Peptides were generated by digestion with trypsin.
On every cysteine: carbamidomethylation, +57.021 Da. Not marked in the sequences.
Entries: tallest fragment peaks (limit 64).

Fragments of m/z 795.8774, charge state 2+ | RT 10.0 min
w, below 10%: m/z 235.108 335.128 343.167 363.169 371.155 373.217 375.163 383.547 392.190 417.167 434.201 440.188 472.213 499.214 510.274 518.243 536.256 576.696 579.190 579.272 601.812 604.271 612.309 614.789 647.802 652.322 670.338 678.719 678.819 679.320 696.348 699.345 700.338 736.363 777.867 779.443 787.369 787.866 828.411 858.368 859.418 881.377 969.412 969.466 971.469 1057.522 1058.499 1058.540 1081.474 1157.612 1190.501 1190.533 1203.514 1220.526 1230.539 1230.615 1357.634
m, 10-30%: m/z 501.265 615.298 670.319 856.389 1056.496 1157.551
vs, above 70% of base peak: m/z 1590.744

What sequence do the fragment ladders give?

The neutral mass is 1589.740 Da for the 2+ precursor at m/z 795.8774.

y ladder (C-terminus first), start = water + proton (19.018):
y(n) 373.217: +354.199 = a gap, not read here
y(n) 510.274: +137.057 = H
y(n) 696.348: +186.074 = W
y(n) 856.389: +160.041 = C(+57.02)
y(n) 969.466: +113.077 = L/I
y(n) 1056.496: +87.030 = S
y(n) 1157.551: +101.055 = T
Gap between the last y ion and the whole peptide (MH+): 433.20 = a gap, not read here

b series | from N-terminus | start H+ (1.007):
b2 235.108: +234.101 = a gap (could be A + Y, or F + S, or H + P, in either order)
b3 363.169: +128.061 = Q
b4 434.201: +71.032 = A
b(n) 1081.474: +647.273 = a gap, not read here

Sequence with mass gaps: <234.101>QATSLCWH<354.199>. Any L could be I.

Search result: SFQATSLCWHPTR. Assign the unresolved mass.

SF weighs 234.100, for the gap of 234.101.
PTR weighs 354.202, for the gap of 354.199.
Peptide mass: 1589.741 Da (calculated).

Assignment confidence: 0.99
Marked peaks:
mz,ion
1590.744,precursor
856.389,y(6)
1157.551,y(9)
1056.496,y(8)
670.319,y(11)-NH3++
373.217,y(3)
679.320,y(5)-NH3
678.819,y(11)++
434.201,b(4)
510.274,y(4)
696.348,y(5)
787.866,precursor-NH3++ 13C
604.271,b(6)-H2O
614.789,y(10)++
1081.474,b(9)
235.108,b(2)
363.169,b(3)
579.272,y(9)++
417.167,b(4)-NH3
787.369,precursor-NH3++
969.466,y(7)